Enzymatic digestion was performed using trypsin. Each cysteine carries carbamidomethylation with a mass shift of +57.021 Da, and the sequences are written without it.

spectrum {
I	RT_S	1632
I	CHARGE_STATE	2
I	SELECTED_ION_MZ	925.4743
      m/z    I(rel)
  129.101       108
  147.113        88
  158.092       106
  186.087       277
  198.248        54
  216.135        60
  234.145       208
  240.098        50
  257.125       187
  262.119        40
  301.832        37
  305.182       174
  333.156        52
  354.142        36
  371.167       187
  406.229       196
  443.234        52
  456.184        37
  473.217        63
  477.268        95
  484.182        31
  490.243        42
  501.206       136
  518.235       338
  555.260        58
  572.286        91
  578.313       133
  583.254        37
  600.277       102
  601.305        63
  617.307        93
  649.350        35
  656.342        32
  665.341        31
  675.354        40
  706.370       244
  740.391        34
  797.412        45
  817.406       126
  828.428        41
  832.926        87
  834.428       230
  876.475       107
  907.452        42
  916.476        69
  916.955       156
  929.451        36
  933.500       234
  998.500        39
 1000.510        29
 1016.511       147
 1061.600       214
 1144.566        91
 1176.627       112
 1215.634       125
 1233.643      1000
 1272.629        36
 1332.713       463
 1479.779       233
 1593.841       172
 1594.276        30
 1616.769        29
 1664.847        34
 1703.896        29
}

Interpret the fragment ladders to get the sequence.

Precursor (2+) at m/z 925.4743: neutral mass 1848.934 Da.

y series, C-terminal end first, starting from the mass of water plus a proton (19.018):
y1 147.113: +128.095 = K
y2 234.145: +87.032 = S
y3 305.182: +71.037 = A
y4 406.229: +101.047 = T
y5 477.268: +71.039 = A
y6 578.313: +101.045 = T
y7 649.350: +71.037 = A
y8 706.370: +57.020 = G
y9 834.428: +128.058 = Q
y10 933.500: +99.072 = V
y11 1061.600: +128.100 = K
y12 1176.627: +115.027 = D
y13 1233.643: +57.016 = G
y14 1332.713: +99.070 = V
y15 1479.779: +147.066 = F
y16 1593.841: +114.062 = N
Difference between MH+ and the last y ion: 256.10 = tentatively Q + Q

Series: b; read from: N-terminus; start: a proton (1.007):
b2 186.087: +185.080 = a gap that may be A + N, or G + Q (this step gives no order)
b3 257.125: +71.038 = A
b4 371.167: +114.042 = N
b5 518.235: +147.068 = F
b6 617.307: +99.072 = V
b? 1016.511: +399.204 = an unread stretch
b? 1144.566: +128.055 = Q
b? 1272.629: +128.063 = a gap that may be Q, or A + G (this step gives no order)

So far the sequence reads {185.080}ANFVGDKVQGATATASK, with masses in place of the unread parts.

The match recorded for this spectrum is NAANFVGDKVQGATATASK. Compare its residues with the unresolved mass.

NA weighs 185.080, for the gap of 185.080.
Total: 1848.933 Da calculated, 1848.934 Da from the precursor.

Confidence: 99%
Fragment ions:
* 129.101 = y1-H2O
* 147.113 = y1
* 158.092 = a2
* 186.087 = b2
* 216.135 = y2-H2O
* 234.145 = y2
* 240.098 = b3-NH3
* 257.125 = b3
* 262.119 = int. NF
* 305.182 = y3
* 333.156 = int. ANF
* 354.142 = b4-NH3
* 371.167 = b4
* 406.229 = y4
* 477.268 = y5
* 490.243 = a5
* 501.206 = b5-NH3
* 518.235 = b5
* 578.313 = y6
* 600.277 = b6-NH3
* 601.305 = b12(2+)
* 617.307 = b6
* 649.350 = y7
* 706.370 = y8
* 740.391 = y15(2+)
* 797.412 = y16(2+)
* 817.406 = y9-NH3
* 832.926 = y17(2+)
* 834.428 = y9
* 916.476 = precursor-H2O(2+)
* 916.955 = precursor-NH3(2+)
* 933.500 = y10
* 998.500 = b10-H2O
* 1016.511 = b10
* 1061.600 = y11
* 1144.566 = b11
* 1176.627 = y12
* 1215.634 = y13-H2O
* 1233.643 = y13
* 1272.629 = b13
* 1332.713 = y14
* 1479.779 = y15
* 1593.841 = y16
* 1664.847 = y17